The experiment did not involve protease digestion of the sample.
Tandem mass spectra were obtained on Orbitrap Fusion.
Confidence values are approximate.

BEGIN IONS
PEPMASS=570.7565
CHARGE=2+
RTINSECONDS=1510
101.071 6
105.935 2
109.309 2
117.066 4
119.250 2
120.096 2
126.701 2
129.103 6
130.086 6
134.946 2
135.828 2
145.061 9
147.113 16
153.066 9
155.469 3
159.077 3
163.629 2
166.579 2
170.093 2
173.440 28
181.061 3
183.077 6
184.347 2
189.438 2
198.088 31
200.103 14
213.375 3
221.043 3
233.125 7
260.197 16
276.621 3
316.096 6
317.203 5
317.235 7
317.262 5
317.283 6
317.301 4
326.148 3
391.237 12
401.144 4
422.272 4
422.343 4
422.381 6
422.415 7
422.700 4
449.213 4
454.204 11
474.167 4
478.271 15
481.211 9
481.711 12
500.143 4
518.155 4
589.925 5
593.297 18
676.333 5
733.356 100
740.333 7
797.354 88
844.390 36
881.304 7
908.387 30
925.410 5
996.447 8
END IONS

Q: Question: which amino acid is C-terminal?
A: Lysine (K)

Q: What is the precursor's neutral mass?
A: Result 1139.498 Da; calc: (m/z − 1.00728) × 2.

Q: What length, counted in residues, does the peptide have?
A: 11 residues in total.

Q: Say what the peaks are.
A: {"y1": 147.113, "y2": 260.197, "y3": 391.237, "y4": 478.271, "y5": 593.297, "y6": 740.333, "y7": 797.354, "y8": 925.410, "y9": 996.447, "b2": 145.061, "y1-H2O": 129.103, "y1-NH3": 130.086, "y6-CH4SO": 676.333, "y7-CH4SO": 733.356, "y8-NH3": 908.387, "y8-H2O^2": 454.204, "b3-H2O": 198.088, "b4-H2O": 326.148, "a2": 117.066, "int SA": 159.077, "int AQ": 200.103, "Q immonium": 101.071}

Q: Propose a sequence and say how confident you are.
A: GSAQGM[Oxidation]DSMLK
How sure: confident, 99%

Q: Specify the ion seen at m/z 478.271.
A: The ion at m/z 478.271 is y4, corresponding to the last 4 residues (SMLK), charge 1+.

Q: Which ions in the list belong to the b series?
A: b2.

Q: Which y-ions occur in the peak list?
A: y1, y2, y3, y4, y5, y6, y7, y8 and y9.

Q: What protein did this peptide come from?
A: Chromodomain Y-like protein (CDYL, Q9Y232), residues 579 to 589.